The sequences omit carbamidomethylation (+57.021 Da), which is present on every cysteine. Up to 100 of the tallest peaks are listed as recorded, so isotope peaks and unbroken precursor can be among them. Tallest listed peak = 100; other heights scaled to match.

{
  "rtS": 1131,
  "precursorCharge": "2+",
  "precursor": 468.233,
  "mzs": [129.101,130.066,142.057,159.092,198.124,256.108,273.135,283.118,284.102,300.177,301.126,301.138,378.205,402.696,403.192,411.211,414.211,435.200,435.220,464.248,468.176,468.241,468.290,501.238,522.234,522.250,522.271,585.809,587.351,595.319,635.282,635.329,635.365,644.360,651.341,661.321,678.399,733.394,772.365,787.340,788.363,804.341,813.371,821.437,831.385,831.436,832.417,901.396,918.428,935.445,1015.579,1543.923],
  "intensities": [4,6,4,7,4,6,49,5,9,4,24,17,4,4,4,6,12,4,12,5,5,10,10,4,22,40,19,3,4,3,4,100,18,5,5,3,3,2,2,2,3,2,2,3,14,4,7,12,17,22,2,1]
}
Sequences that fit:
1) NWLSGGSSK (almost certain, 99%)
Modified residues: none; From protein: Peptidase M60 domain-containing protein (X801_06948, A0A1S8WRW9); Location: 244-252; Order taken from the database: G6-K9
Peak labels: 129.10 (y1-H2O) | 159.09 (W immonium) | 273.14 (a2) | 283.12 (b2-H2O) | 284.10 (b2-NH3) | 301.13 (b2) | 378.21 (y4) | 402.70 (y8-NH3++) | 411.21 (y8++) | 414.21 (b3) | 435.22 (y5) | 501.24 (b4) | 522.25 (y6) | 635.33 (y7)

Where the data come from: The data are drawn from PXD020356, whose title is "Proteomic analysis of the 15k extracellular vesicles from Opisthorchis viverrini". Organism of origin: Opisthorchis viverrini. The study characterises the proteome of the larger extracellular vesicles (microvesicles pelleting at 15,000 g) released by the liver fluke Opisthorchis viverrini. Vesicles were split into surface-exposed peptides, luminal cargo and membrane-associated proteins, and each fraction was analysed by LC-MS/MS. The digesting enzyme was trypsin. The instrument in this experiment was TripleTOF 6600.